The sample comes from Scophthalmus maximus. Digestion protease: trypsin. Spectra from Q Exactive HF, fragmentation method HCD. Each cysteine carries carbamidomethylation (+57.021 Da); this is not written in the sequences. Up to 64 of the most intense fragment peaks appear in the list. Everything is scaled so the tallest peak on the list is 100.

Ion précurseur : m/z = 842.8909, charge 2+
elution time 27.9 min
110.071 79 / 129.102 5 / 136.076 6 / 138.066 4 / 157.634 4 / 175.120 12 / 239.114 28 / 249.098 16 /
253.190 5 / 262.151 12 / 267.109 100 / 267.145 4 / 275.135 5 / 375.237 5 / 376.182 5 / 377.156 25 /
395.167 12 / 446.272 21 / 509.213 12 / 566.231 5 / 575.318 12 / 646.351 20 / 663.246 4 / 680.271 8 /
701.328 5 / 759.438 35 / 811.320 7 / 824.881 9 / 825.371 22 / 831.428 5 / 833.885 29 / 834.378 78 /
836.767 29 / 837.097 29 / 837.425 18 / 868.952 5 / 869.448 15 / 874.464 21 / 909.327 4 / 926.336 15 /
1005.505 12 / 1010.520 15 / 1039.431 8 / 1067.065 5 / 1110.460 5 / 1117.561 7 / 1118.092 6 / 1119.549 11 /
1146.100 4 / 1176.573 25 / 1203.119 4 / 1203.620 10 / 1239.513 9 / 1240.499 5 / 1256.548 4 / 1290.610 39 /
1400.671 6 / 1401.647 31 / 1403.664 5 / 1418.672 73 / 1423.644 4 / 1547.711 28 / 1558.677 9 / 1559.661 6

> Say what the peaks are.
267.109 [b2]; 110.071 [immonium H]; 834.378 [p-17^2+]; 1418.672 [y13]; 1290.610 [y12]; 759.438 [y7]; 1401.647 [y13-17]; 833.885 [p-18^2+]; 1547.711 [y14]; 239.114 [a2]; 1176.573 [y11]; 377.156 [b3-18]; 446.272 [y4]; 874.464 [y8]; 646.351 [y6]; 249.098 [b2-18]; 926.336 [b8]; 395.167 [b3]; 509.213 [b4]; 1005.505 [y9]; 575.318 [y5]; 262.151 [y2]; 175.120 [y1]; 1119.549 [y10]; 1239.513 [b11]; 1039.431 [b9]; 680.271 [b6]; 811.320 [b7]; 1400.671 [y13-18]; 566.231 [b5]; 1110.460 [b10]; 701.328 [y13-17^2+]; 375.237 [y3]; 909.327 [b8-17]; 1423.644 [b13]; 663.246 [b6-17]

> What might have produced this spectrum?
HEQNGNMDLAEALSR
Confidence in the match: 0.99

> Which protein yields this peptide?
Dolichyl-diphosphooligosaccharide--protein glycosyltransferase 48 kDa subunit (ddost, A0A2U9BYS6), residues 293 to 307.

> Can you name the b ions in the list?
b2, b3, b4, b5, b6, b7, b8, b9, b10, b11 and b13.